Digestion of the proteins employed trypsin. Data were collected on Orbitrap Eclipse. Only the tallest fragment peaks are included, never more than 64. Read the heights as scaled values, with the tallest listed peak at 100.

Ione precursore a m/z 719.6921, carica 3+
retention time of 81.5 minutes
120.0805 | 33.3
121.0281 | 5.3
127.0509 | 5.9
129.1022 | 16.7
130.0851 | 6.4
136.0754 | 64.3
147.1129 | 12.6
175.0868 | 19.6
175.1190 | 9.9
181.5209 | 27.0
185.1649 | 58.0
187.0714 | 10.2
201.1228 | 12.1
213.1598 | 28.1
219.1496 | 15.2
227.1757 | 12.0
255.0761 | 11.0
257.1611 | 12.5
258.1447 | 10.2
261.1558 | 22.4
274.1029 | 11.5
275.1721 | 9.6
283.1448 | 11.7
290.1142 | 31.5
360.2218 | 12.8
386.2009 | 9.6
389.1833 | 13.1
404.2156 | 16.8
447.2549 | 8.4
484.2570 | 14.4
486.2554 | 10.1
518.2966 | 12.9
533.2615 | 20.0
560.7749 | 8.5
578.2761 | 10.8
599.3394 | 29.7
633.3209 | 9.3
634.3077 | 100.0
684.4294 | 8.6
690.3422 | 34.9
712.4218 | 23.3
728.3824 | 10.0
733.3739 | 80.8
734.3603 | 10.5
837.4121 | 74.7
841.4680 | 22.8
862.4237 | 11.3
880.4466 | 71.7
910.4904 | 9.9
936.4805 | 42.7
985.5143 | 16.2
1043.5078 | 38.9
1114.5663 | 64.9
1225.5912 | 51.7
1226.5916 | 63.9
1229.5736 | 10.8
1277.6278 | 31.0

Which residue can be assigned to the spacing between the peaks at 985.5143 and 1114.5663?
Difference 129.0520, in line with glutamate (E) (residue mass 129.0426).

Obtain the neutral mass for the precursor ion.
Result 2156.054 Da; calc: (m/z − 1.00728) × 3.

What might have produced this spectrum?
KEDLLLESGEYFVTEEQK
Estimated confidence: 0.99

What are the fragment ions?
  120.08 imm. F
  129.10 y1-H2O
  130.09 y1-NH3
  136.08 imm. Y
  147.11 y1
  187.07 internal GE
  201.12 internal VT
  227.18 internal LL
  257.16 y2-H2O
  258.14 b2
  274.10 internal ESG
  275.17 y2
  386.20 y3-H2O
  404.22 y3
  484.26 b9-H2O(2+)
  486.26 b4
  533.26 y4
  599.34 b5
  634.31 y5
  684.43 a6
  712.42 b6
  733.37 y6
  841.47 b7
  862.42 y7-H2O
  880.45 y7
  910.49 b8-H2O
  985.51 b9
  1043.51 y8
  1114.57 b10
  1229.57 y10
  1277.63 b11

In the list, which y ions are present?
y1, y2, y3, y4, y5, y6, y7, y8 and y10.

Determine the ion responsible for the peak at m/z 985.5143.
Ion: b9. m/z: 985.5143. Corresponds to the first 9 residues (KEDLLLESG), charge 1+.